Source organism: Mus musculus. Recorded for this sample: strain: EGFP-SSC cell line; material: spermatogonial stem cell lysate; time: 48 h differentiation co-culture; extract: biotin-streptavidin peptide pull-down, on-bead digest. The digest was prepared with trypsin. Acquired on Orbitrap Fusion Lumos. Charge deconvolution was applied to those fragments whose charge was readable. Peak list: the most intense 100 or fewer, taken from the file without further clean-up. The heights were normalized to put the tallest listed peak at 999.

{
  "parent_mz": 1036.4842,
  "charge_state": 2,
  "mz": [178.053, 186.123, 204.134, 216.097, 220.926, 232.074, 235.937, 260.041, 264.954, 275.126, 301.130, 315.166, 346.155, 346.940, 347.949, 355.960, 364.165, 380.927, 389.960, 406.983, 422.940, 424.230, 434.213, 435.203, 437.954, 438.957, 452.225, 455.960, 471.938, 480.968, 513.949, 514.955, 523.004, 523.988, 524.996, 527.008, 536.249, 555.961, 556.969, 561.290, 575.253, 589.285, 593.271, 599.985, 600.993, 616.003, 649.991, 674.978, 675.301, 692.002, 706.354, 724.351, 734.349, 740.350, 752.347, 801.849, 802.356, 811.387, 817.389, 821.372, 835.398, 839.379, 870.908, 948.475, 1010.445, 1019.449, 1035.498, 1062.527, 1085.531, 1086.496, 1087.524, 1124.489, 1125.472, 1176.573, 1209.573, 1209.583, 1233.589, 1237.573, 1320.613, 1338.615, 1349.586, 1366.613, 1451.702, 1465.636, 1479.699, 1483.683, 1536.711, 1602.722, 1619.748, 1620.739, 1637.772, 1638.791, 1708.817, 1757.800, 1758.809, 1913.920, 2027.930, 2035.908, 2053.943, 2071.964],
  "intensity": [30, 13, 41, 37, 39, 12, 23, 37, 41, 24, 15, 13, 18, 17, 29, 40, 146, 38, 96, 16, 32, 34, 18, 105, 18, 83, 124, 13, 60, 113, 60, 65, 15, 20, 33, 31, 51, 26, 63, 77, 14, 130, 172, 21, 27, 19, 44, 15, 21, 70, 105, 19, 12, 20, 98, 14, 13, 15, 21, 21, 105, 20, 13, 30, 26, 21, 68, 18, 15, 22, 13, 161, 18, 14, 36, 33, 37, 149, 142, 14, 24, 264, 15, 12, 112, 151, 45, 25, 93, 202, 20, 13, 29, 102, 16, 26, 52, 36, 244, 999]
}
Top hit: [+57.0215]-TGVHHYSGNNIELGTAC[+57.0215]GK, medium, 70%
Observed mass: 2070.954 Da
Explained peaks: 186.12 y2-H2O | 204.13 y2 | 216.10 b2 | 232.07 AC[+57.0215] internal | 275.13 HH internal | 301.13 HY internal | 315.17 b3 | 346.16 y3-H2O | 364.17 y3 | 424.23 a4 | 434.21 b4-H2O | 435.20 y4 | 452.23 b4 | 536.25 y5 | 561.29 a5 | 589.29 b5 | 593.27 y6 | 675.30 b12-NH3^2+ | 706.35 y7 | 724.35 a6 | 740.35 b13^2+ | 752.35 b6 | 811.39 a7 | 817.39 y8-H2O | 821.37 b7-H2O | 835.40 y8 | 839.38 b7 | 948.48 y9 | 1010.45 b9 | 1062.53 y10 | 1124.49 b10 | 1176.57 y11 | 1209.57 a11 | 1233.59 y12 | 1237.57 b11 | 1320.61 y13 | 1338.62 a12 | 1349.59 b12-NH3 | 1366.61 b12 | 1451.70 a13 | 1479.70 b13 | 1483.68 y14 | 1536.71 b14 | 1602.72 y15-H2O | 1619.75 b15-H2O | 1620.74 y15 | 1637.77 b15 | 1708.82 b16 | 1757.80 y16 | 1758.81 y16 isotope | 2071.96 prec